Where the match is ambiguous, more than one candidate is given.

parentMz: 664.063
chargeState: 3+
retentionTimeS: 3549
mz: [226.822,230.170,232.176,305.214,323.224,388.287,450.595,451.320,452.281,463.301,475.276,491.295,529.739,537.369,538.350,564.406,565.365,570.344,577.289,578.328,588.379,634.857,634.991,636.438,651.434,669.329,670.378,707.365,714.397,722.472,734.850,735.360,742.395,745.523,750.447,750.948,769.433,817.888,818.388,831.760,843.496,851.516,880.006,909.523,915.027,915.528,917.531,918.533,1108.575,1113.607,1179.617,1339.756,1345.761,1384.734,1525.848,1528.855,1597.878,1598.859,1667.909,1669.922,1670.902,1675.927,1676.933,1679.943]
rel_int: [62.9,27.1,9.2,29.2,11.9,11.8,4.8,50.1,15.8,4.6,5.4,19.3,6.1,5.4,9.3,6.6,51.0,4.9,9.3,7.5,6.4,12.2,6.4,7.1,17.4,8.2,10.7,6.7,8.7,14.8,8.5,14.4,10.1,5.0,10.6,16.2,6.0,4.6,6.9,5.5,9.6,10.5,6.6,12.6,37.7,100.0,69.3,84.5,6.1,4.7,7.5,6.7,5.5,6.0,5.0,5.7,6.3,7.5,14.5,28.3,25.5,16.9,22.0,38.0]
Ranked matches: {"(tmtpro)-WSEK(tmtpro)EASLK(tmtpro)": "secure"}
Modified residues: a TMTpro tag on the N-terminus, a TMTpro tag on K4 and a TMTpro tag on K9
Elemental formula: C72[13C]21H151N15[15N]6O25
Share of listed intensity explained: 21%
Bonds covered: 8 of 8
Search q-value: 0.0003
Observed mass: 1989.167 Da
Stretches of unproven order: none
Assigned peaks: 451.320 y1; 564.406 y2; 651.434 y3; 722.472 y4; 851.516 y5; 750.447 y8++; 491.295 b1; 578.328 b2; 707.365 b3; 570.344 b4++; 634.857 b5++; 1339.756 b6; 670.378 b6++; 463.301 a1; 305.214 intact tag; 750.948 y8++ isotope

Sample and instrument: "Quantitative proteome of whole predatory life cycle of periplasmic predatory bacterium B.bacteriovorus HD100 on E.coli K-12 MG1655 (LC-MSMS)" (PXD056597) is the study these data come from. The sample was prepared from Bdellovibrio bacteriovorus HD100. Recorded for this sample: strain: HD100 and K-12 MG1655; material: cell pellet; genotype: wild type; medium: Ca/HEPES buffer. Enzymatic digestion was performed using trypsin. The measurements were made on Orbitrap Fusion Lumos.